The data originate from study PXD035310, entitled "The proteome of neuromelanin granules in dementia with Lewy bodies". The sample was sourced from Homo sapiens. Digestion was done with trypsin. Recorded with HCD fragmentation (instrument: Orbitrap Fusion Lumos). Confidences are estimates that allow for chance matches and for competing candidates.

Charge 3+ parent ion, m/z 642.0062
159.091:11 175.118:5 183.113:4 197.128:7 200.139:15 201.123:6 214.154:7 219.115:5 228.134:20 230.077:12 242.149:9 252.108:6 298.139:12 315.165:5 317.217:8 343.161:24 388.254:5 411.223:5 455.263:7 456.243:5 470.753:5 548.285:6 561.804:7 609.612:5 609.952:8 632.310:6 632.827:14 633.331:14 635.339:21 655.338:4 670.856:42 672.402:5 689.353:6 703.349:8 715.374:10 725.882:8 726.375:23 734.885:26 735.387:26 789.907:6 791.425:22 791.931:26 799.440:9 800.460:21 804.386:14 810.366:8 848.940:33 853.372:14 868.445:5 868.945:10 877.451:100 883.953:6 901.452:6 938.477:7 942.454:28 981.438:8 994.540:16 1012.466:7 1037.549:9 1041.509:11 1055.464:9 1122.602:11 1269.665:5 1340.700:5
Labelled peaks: {"y3 +GLK": 317.217, "y4 +A": 388.254, "y7 +GNL": 672.402, "y9 +GA": 800.460, "y11 +GH": 994.540, "y12 +Q": 1122.602, "y12 2+": 561.804, "y13 +F": 1269.665, "y13 2+": 635.339, "y14 +A": 1340.700, "y14 2+": 670.856, "y15 2+ +Q": 734.885, "y16 2+ +L": 791.425, "y17 2+ +D": 848.940, "y18 2+ +G": 877.451, "b2 +[+57.0215]-IG": 228.134, "b3 +D": 343.161, "b4 +L": 456.243, "b6 +QA": 655.338, "y15-NH3 2+": 726.375, "y18-H2O 2+": 868.445, "y18-NH3 2+": 868.945, "a2": 200.139, "a3": 315.165, "internal-LQ-CO": 214.154, "internal-LQ": 242.149, "internal-GHG": 252.108, "y15 2+ iso1": 735.387, "y16 2+ iso1": 791.931}
Peptide matches: {"[+57.0215]-IGDLQAFQGHGAGNLAGLK": "moderate, 75%", "anything else": "very low, 25%"}
Measured neutral mass: 1922.997 Da